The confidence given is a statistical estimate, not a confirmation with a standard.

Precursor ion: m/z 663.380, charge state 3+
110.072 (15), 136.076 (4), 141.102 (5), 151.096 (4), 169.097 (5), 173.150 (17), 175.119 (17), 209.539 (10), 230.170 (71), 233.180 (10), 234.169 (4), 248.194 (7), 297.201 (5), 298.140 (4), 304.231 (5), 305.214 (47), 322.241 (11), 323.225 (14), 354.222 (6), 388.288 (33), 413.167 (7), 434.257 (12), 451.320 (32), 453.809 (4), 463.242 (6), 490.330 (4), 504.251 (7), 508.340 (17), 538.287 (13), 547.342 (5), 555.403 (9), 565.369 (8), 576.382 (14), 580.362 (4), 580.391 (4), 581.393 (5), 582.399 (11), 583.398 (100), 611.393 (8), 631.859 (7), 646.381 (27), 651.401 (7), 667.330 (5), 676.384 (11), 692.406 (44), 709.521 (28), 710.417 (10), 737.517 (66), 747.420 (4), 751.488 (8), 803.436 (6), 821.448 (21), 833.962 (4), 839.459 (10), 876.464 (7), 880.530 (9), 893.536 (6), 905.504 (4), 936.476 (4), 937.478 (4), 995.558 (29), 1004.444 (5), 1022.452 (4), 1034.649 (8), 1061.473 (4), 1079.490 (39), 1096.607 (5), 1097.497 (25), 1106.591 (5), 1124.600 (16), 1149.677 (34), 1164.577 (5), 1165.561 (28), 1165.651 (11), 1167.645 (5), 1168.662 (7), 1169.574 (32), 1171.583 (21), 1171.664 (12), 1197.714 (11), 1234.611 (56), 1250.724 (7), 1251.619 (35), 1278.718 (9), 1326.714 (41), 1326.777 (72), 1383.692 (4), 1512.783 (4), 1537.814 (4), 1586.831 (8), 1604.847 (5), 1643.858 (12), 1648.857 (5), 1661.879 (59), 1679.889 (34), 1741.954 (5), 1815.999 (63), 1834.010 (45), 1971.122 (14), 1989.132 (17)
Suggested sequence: (+304.21)-K(+304.21)PAEDEW(+15.99)GK(+304.21)
Assignment confidence: 0.90
Formula: C71[13C]21H145N15[15N]6O26
Theoretical neutral mass: 1987.1196 Da
Matched intensity: 24%
Backbone bonds with an ion: 6 of 8
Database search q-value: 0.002
Protein match: Ferritin light chain (FTL, P02792)
Protein positions: 84-92
Organism: Homo sapiens
Residues whose order the peaks leave open: P2-E4
Assigned peaks: internal PAE (298.14) | intact tag (305.21) | internal PAED (413.17) | y1 (451.32) | y2-H2O (490.33) | y2 (508.34) | y3-H2O (692.41) | a1 (709.52) | y3 (710.42) | b1 (737.52) | y4-H2O (821.45) | y4 (839.46) | y5-H2O (936.48) | y5-H2O isotope (937.48) | b4 (1034.65) | b5 (1149.68) | a6 (1250.72) | y8 (1251.62) | b6 (1278.72) | b8 (1537.81)

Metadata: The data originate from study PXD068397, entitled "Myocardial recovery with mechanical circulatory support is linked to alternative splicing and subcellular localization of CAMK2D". The sample comes from Homo sapiens. Protease used: trypsin. Acquisition instrument: Q Exactive HF-X. Fragment m/z values are singly charged equivalents where a charge could be assigned, and as recorded otherwise.